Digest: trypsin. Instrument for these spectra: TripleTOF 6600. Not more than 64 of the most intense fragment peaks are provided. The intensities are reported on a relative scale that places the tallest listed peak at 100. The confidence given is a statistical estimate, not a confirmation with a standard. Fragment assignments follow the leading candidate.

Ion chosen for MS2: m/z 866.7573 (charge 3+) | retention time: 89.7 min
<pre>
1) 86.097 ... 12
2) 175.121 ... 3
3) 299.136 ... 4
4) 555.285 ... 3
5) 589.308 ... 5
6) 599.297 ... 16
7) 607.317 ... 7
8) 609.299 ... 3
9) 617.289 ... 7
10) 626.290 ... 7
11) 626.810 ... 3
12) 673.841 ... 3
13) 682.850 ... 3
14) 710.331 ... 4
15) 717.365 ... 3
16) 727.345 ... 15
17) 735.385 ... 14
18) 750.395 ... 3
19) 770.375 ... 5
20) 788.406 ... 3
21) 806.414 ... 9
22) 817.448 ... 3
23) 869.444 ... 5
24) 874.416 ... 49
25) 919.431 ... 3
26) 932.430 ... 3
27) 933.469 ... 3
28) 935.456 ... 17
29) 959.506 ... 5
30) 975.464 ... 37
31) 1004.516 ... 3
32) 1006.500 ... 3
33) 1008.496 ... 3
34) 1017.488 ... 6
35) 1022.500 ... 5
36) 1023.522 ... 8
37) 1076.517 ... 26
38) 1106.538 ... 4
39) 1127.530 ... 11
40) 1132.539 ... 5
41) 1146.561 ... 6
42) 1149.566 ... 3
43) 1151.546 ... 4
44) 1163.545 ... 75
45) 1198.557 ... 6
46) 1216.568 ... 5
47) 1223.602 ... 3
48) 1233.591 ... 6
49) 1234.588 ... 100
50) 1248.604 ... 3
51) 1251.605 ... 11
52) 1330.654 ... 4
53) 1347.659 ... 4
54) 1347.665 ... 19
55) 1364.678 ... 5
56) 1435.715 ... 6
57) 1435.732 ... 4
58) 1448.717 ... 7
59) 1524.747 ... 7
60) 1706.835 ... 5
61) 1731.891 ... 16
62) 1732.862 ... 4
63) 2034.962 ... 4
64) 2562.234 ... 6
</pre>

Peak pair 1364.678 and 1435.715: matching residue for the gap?
They sit 71.037 apart, and that matches alanine (A) (residue mass 71.037).

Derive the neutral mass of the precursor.
(m/z − 1.00728) × 3 = 2597.250 Da.

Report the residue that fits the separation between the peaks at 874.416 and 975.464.
The interval measures 101.048 and matches threonine (T), residue mass 101.048.

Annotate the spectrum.
175.121 is y1; 599.297 is y4; 727.345 is y5; 874.416 is y6; 975.464 is y7; 1076.517 is y8; 1163.545 is y9; 1234.588 is y10; 1347.665 is y11; 1448.717 is y12; 932.430 is y16(2+); 607.317 is b5; 735.385 is b6; 806.414 is b7; 935.456 is b8; 1022.500 is b9; 1251.605 is b11; 626.290 is b11(2+); 1364.678 is b12; 682.850 is b12(2+); 1435.715 is b13; 710.331 is y5-NH3; 1216.568 is y10-H2O; 1330.654 is y11-NH3; 589.308 is b5-H2O; 717.365 is b6-H2O; 788.406 is b7-H2O; 1132.539 is b10-H2O; 1233.591 is b11-H2O; 617.289 is b11-H2O(2+); 1347.659 is b12-NH3; 673.841 is b12-H2O(2+); 1706.835 is b16-H2O; 1223.602 is a11; 86.097 is imm L/I

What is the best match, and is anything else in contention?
{"EHLNIQAESQTLASTTFQNYFR": 0.99}